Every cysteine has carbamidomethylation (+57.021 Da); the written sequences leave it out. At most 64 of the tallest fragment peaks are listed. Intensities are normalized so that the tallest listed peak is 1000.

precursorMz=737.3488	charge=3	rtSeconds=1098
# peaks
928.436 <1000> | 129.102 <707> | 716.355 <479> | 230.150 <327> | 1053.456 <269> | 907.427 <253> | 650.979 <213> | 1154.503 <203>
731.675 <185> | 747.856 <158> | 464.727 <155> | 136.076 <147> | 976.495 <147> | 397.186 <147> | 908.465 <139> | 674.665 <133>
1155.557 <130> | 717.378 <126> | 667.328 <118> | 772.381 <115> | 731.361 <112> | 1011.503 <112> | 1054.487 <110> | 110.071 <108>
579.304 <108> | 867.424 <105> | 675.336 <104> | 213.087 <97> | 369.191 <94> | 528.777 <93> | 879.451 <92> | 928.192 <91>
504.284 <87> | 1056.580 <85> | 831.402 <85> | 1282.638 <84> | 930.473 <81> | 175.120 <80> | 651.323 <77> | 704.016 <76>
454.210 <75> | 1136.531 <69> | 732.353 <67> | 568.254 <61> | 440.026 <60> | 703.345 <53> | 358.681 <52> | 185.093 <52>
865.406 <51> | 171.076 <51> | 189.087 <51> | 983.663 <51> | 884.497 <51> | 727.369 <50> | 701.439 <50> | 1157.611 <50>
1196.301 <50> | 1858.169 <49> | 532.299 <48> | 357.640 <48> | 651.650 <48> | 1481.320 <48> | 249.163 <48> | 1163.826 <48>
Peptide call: TSAHGNVAEGETKPDPDVTER (near certain)
Elemental formula: C90H144N28O37
Theoretical neutral mass: 2209.0247 Da
Precursor mass error: -0.1 ppm
Explained intensity: 61%
Protein's organism: Homo sapiens
Neutral mass: 2209.025 Da
Ion assignments: y1+ 175.120 | y4+ 504.284 | y6+ 716.355 | y6++ 358.681 | y7+ 831.402 | y8+ 928.436 | y8++ 464.727 | y9++ 528.777 | y10++ 579.304 | y14++ 772.381 | y17++ 907.427 | y18+++ 650.979 | y19++ 1011.503 | y19+++ 674.665 | b2+ 189.087 | b4+ 397.186 | b5+ 454.210 | b6+ 568.254 | b7+ 667.328 | b11+ 1053.456 | b12+ 1154.503 | b15++ 747.856 | b2-H2O+ 171.076 | a4+ 369.191 | precursor-H2O+++ 731.361 | precursor-NH3+++ 731.675 | internal PD-CO 185.093 | internal PD 213.087 | internal TK 230.150 | imm(H) 110.071

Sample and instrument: Organism of origin: Homo sapiens. Acquired with HCD fragmentation.